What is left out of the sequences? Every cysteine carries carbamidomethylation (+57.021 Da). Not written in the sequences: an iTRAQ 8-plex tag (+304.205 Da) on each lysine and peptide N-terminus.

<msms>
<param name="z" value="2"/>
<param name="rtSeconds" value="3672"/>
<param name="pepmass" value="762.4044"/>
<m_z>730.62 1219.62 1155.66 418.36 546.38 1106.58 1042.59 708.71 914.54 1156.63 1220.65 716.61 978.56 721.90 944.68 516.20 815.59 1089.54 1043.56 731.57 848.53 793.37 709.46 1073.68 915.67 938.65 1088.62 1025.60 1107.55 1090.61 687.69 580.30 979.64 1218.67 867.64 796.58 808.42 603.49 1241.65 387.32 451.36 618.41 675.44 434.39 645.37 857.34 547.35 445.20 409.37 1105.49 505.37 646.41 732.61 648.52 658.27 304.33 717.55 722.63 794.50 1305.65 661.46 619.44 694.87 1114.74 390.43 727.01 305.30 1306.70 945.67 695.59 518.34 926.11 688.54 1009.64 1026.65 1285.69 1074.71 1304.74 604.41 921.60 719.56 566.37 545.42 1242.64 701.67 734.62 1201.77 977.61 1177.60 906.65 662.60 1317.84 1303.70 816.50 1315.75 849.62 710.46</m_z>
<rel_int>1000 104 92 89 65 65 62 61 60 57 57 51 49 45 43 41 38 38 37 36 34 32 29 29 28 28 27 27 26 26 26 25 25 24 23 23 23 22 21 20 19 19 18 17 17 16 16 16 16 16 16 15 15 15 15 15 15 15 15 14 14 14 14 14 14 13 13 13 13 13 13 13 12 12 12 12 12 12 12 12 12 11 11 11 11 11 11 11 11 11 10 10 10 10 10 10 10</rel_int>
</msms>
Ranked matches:
- LQGLVEEM[Oxidation]ER | secure
Elemental formula: C57[13C]7H110N17[15N]O22S
Precursor mass error: -1.7 ppm
Protein: HAUS augmin-like complex, subunit 5 (Haus5, D4AB06)
Measured neutral mass: 1522.794 Da
Fragment ions:
| m/z | ion |
|---|---|
| 418.36 | b_1 |
| 546.38 | b_2 |
| 547.35 | b_2 13C |
| 580.30 | y_4 |
| 603.49 | b_3 |
| 709.46 | y_5 |
| 710.46 | y_5 13C |
| 716.61 | b_4 |
| 717.55 | b_4 13C |
| 808.42 | y_6 |
| 815.59 | b_5 |
| 816.50 | b_5 13C |
| 944.68 | b_6 |
| 945.67 | b_6 13C |
| 978.56 | y_8 |
| 979.64 | y_8 13C |
| 1073.68 | b_7 |
| 1074.71 | b_7 13C |
| 1088.62 | y_9-H2O |
| 1089.54 | y_9-NH3 |
| 1090.61 | y_9-NH3 13C |
| 1106.58 | y_9 |
| 1107.55 | y_9 13C |

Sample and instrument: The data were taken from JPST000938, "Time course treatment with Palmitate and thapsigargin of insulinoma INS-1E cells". In terms of species, the sample is from Rattus rattus. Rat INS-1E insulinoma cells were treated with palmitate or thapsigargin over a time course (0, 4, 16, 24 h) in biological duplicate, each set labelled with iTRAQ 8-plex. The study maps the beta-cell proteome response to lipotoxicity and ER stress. Sample conditions: material: INS-1E insulinoma cells; strain: INS-1E. Protease used: trypsin. Mass spectrometer: LTQ Orbitrap Velos. Fragmentation method: CID. Low-resolution MS/MS; allow 0.5 m/z on fragment masses.